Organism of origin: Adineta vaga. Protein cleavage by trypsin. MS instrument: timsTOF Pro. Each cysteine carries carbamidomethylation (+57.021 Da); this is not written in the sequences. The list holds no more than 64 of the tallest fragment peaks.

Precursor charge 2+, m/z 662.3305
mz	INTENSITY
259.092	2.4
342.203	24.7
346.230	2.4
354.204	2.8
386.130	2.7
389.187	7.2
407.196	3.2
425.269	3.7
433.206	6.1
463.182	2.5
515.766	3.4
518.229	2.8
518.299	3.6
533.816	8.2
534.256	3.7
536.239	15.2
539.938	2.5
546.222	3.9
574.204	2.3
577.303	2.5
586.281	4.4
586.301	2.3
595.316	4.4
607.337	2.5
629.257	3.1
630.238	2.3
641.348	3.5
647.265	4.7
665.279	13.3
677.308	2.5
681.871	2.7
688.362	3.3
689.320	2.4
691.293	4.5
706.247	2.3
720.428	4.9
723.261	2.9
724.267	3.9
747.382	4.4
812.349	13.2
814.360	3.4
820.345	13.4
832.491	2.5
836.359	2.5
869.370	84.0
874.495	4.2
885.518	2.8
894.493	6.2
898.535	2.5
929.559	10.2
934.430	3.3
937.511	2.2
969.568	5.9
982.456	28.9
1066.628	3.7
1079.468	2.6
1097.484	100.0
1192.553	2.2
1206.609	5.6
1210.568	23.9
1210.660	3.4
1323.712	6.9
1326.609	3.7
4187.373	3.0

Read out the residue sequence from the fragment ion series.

The neutral mass of the precursor (m/z 662.3305, 2+) is 1322.646 Da.

Beginning at water plus a proton (19.018), read the y ions from the C-terminus:
y(n) 407.196: +388.178 = an unread stretch
y(n) 536.239: +129.043 = E
y(n) 665.279: +129.040 = E
y(n) 812.349: +147.070 = F
y(n) 869.370: +57.021 = G
y(n) 982.456: +113.086 = L/I
y(n) 1097.484: +115.028 = D
y(n) 1210.568: +113.084 = L/I
Last y ion to MH+: 113.09 = L/I

Sequence with mass gaps: LLDLGFEE{388.178}. L stands for leucine or isoleucine, which have the same mass.

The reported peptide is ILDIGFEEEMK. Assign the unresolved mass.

388.178: EMK, 388.178 by calculation
Peptide mass: 1322.643 Da (calculated).

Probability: 0.99
Ion assignments: 259.09 = internal EE; 342.20 = b(3)+; 389.19 = y(3)-H2O+; 407.20 = y(3)+; 433.21 = internal DIGF; 463.18 = internal GFEE; 518.23 = y(4)-H2O+; 536.24 = y(4)+; 647.27 = y(5)-H2O+; 665.28 = y(5)+; 812.35 = y(6)+; 869.37 = y(7)+; 982.46 = y(8)+; 1079.47 = y(9)-H2O+; 1097.48 = y(9)+; 1192.55 = y(10)-H2O+; 1210.57 = y(10)+